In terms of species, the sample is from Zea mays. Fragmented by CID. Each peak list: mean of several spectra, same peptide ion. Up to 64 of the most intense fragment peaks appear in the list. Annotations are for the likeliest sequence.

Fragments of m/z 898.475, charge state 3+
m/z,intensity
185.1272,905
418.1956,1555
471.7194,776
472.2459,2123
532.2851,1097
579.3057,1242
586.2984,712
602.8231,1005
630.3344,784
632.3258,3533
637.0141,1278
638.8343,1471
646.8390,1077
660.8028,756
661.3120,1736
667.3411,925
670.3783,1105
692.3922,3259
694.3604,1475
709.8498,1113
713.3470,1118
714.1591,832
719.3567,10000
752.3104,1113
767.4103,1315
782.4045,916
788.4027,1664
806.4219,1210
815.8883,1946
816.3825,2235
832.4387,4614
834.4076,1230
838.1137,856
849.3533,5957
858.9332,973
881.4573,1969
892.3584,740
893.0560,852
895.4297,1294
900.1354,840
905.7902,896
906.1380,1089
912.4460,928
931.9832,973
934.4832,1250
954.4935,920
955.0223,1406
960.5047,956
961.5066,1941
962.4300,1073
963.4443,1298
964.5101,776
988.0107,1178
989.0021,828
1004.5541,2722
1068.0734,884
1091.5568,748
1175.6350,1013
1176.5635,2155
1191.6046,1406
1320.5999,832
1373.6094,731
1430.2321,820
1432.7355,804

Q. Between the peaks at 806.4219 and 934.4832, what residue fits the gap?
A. The two peaks differ by 128.0613; this matches glutamine (Q), residue mass 128.0586.

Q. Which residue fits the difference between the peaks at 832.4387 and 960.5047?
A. The gap amounts to 128.0660; the matching residue is glutamine (Q) at residue mass 128.0586.

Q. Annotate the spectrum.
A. 719.3567: y6 | 832.4387: y7 | 632.3258: y5 | 692.3922: b7 | 1176.5635: y10 | 472.2459: y8-NH3^2 | 788.4027: b8-H2O | 418.1956: y3 | 934.4832: b9 | 579.3057: b6 | 806.4219: b8 | 1175.6350: b12 | 960.5047: y8 | 185.1272: b2

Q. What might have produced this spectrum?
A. ALEPPAINQGAITQLSEQISTLNER (confidence 0.99)

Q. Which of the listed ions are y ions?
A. y3, y5, y6, y7, y8 and y10.

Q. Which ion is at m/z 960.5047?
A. That peak, m/z 960.5047, is y8: the last 8 residues (QISTLNER), charge 1+.